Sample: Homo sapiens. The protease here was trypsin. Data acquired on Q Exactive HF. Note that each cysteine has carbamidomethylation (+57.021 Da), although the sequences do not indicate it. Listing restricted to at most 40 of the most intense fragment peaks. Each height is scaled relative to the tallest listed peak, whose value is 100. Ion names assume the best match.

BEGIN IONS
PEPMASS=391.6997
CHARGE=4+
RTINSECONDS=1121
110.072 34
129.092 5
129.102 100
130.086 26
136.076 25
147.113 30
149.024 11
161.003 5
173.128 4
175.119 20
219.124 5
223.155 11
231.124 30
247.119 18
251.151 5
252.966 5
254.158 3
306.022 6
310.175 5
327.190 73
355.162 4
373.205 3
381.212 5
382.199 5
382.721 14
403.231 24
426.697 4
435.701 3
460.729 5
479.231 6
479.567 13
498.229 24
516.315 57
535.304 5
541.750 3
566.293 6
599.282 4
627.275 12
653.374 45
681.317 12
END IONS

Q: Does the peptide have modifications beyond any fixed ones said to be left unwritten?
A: No modification to report.

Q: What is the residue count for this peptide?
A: 13 residues in total.

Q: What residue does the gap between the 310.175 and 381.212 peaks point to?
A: The distance between the peaks is 71.037, which fits the residue mass of alanine (A), 71.037.

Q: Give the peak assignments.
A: y1 at 147.113; y2 at 310.175; y3 at 381.212; y5 at 566.293; y6 at 681.317; y12^3+ at 479.231; y1-H2O at 129.102; y1-NH3 at 130.086; y8-H2O^2+ at 460.729; Y immonium at 136.076

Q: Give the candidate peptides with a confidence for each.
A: KPREDEKDGQAYK
Posterior probability: 0.99